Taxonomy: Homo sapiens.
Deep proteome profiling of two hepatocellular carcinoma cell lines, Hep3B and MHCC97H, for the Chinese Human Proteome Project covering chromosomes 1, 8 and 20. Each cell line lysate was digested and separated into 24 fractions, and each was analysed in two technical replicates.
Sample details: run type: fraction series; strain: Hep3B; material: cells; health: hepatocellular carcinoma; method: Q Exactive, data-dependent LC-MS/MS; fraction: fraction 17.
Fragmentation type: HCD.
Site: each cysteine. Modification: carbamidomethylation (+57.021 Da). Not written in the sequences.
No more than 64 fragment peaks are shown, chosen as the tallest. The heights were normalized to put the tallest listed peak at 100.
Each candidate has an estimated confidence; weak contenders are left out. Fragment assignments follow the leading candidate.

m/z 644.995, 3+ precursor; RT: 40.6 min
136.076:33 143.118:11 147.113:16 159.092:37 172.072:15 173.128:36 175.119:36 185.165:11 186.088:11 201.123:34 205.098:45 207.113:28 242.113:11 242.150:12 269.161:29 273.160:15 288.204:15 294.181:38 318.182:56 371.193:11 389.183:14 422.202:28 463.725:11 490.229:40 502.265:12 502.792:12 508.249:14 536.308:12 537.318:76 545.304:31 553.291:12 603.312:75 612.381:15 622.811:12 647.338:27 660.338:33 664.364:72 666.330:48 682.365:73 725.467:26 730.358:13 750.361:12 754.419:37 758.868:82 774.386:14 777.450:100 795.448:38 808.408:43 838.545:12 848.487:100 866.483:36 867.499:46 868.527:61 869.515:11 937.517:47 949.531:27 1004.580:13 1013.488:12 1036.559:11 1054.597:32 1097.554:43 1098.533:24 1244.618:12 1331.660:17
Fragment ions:
y1: 175.119
y2: 288.204
y4: 545.304
y4++: 273.160
y5: 682.365
y6: 795.448
y7: 866.483
y8: 937.517
y9: 1097.554
y10: 1244.618
y10++: 622.811
y11: 1331.660
y11++: 666.330
y12++: 730.358
y14++: 808.408
b2: 205.098
b3: 318.182
b14++: 758.868
b14-NH3++: 750.361
internal-GQ: 186.088
internal-QEL: 371.193
internal-LHQE: 508.249
Top candidate: FGLVGQSFCAALHQELR, secure
Modified residues: only the fixed ones
Formula: C86H133N25O24S
Bond coverage: 14 of 16
Protein match: Gamma-tubulin complex component 3 (TUBGCP3, Q96CW5)
Neutral mass: 1931.963 Da
Stretches of unproven order: F1-G2, V4-G5